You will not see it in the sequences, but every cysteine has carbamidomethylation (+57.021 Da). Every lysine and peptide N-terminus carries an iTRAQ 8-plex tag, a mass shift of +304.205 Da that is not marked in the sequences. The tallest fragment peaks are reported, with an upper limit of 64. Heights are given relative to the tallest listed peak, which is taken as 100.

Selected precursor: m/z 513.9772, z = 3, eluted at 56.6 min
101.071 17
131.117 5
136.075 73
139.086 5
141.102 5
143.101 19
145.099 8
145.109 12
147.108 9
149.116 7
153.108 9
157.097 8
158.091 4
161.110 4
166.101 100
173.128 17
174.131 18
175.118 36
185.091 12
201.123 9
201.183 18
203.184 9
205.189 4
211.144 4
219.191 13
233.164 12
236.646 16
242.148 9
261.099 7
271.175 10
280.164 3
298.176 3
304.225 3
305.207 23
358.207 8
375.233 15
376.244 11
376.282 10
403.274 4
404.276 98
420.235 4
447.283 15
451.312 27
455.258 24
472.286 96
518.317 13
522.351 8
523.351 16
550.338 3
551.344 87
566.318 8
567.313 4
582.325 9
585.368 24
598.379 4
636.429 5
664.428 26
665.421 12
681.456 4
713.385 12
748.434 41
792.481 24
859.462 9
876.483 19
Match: no reliable match

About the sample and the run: Digested with trypsin. The data come from Q Exactive.